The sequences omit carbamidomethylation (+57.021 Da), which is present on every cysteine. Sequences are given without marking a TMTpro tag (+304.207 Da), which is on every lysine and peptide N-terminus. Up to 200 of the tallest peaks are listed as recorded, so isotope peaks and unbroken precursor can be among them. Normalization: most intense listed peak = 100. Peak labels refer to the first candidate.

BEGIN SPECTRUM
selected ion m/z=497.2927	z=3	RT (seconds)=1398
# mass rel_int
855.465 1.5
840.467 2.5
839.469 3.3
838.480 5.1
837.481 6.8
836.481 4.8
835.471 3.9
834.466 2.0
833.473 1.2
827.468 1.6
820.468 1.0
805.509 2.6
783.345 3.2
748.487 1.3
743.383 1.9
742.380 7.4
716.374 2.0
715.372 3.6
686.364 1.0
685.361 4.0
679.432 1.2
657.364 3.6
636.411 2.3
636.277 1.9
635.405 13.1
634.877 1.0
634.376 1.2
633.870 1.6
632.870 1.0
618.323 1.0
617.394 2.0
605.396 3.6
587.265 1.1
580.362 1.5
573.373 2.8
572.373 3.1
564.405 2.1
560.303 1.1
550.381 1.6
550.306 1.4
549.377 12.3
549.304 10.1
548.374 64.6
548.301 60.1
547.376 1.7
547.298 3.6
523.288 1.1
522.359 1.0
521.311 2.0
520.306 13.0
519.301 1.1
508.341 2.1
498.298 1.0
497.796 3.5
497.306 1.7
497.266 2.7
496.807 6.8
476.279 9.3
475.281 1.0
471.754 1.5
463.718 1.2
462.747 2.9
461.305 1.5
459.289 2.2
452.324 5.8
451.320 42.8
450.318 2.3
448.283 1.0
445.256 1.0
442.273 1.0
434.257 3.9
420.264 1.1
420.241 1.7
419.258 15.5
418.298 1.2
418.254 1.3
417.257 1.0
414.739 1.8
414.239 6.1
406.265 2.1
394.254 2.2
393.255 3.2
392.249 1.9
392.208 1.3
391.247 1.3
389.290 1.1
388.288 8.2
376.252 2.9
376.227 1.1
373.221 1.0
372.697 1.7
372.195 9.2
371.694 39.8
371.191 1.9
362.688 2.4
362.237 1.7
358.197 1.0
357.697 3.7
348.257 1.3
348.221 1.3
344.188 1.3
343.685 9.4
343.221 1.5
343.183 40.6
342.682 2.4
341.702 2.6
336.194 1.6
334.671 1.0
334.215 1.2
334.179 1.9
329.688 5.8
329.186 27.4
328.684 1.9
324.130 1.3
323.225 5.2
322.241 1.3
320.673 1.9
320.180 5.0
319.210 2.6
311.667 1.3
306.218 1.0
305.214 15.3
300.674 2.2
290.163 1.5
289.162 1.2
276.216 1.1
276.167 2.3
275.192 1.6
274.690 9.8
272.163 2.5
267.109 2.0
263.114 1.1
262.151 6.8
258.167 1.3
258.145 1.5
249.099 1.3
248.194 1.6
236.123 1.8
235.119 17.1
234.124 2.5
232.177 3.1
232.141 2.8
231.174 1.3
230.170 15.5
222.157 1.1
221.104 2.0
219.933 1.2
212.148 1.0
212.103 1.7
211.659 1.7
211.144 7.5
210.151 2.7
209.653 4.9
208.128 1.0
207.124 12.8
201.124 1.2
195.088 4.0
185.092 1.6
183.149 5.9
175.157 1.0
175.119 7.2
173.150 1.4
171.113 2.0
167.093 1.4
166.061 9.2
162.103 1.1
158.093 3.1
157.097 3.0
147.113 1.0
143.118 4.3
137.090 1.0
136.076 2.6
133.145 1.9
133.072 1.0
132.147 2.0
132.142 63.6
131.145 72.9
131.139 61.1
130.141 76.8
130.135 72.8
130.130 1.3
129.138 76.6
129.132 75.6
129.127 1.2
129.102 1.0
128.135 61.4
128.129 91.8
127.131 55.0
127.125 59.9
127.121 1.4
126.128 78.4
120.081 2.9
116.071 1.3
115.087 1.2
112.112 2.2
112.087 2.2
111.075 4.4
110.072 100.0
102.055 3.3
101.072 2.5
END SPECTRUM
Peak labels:
imm E: 102.055
imm H: 110.072
imm H M+1: 111.075
reporter ion: 126.128
reporter ion: 127.121
reporter ion: 127.125
reporter ion: 127.131
reporter ion: 128.129
reporter ion: 128.135
reporter ion: 129.127
reporter ion: 129.132
reporter ion: 129.138
reporter ion: 130.130
reporter ion: 130.135
reporter ion: 130.141
reporter ion: 131.139
reporter ion: 131.145
reporter ion: 132.142
reporter ion: 132.147
reporter ion: 133.145
int GI-CO: 143.118
int SP-CO: 157.097
int HG-CO: 167.093
int GI: 171.113
int SP: 185.092
int HG: 195.088
int IS: 201.124
int EH-H2O: 249.099
int GIS: 258.145
int EH: 267.109
y(2) 2+: 274.690
y(2) 2+ M+1: 275.192
intact tag: 305.214
intact tag M+1: 306.218
int EHG: 324.130
b(3)-H2O 2+: 334.179
b(3)-NH3 2+: 334.671
b(3) 2+: 343.183
b(3) 2+ M+1: 343.685
b(3) 2+ M+2: 344.188
b(4)-H2O 2+: 362.688
b(4) 2+: 371.694
b(4) 2+ M+1: 372.195
b(4) 2+ M+2: 372.697
b(1): 419.258
b(1) M+1: 420.264
y(1): 451.320
y(1) M+1: 452.324
b(6)-H2O 2+: 462.747
b(6) 2+: 471.754
a(2): 520.306
a(2) M+1: 521.311
b(2): 548.301
y(2): 548.374
b(2) M+1: 549.304
y(2) M+1: 549.377
b(2) M+2: 550.306
y(2) M+2: 550.381
y(3)-H2O: 617.394
y(3): 635.405
y(3) M+1: 636.411
a(3): 657.364
b(3): 685.361
b(3) M+1: 686.364
b(4): 742.380
b(4) M+1: 743.383
y(4): 748.487
y(5): 805.509
a(5): 827.468
b(5): 855.465
Likeliest peptide: NEHGISPK - 0.99
Mods: only the fixed ones | Mass error: +1.1 ppm | Share of listed intensity explained: 79% | Bonds covered: 7 of 7 | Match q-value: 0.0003 | Measured neutral mass: 1488.856 Da | Order taken from the database: none

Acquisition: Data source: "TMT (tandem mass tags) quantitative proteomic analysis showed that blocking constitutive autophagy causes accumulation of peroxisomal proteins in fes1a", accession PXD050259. Material from Arabidopsis thaliana was analysed. Sample details: material: seedlings; medium: MS solid medium. Cleavage enzyme: trypsin. Spectra were acquired by HCD fragmentation; the instrument was Q Exactive HF.